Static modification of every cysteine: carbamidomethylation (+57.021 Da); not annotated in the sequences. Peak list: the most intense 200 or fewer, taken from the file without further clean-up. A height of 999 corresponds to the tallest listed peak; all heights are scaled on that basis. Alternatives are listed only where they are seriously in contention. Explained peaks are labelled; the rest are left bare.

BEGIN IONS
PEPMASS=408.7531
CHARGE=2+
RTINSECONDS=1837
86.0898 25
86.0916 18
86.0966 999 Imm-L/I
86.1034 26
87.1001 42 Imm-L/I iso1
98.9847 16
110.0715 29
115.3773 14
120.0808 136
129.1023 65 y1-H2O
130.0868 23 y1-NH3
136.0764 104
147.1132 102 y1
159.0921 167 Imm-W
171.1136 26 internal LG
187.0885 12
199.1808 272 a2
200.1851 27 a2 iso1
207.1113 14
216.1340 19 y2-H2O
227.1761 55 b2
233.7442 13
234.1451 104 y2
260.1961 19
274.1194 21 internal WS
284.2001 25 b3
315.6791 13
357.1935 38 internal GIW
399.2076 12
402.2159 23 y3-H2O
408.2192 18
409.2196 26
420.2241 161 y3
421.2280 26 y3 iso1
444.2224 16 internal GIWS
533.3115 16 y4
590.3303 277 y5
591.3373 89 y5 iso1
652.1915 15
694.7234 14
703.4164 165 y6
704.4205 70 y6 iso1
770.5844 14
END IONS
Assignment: ILGIWSK
Probability correct: 0.99
Lower-ranked matches: none found
Formula: C40H65N9O9; Intensity explained: 84%; Bond coverage: 6 of 6; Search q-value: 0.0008; Observed mass: 815.492 Da

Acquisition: Experimental condition: organism: Plasmodium falciparum; strain: NF54; extract: streptavidin pull-down of biotinylated proteins; method: nanoLC-MS/MS Orbitrap Exploris 480 DDA positive mode. Proteins were cut into peptides with trypsin. Peptides were fragmented with HCD.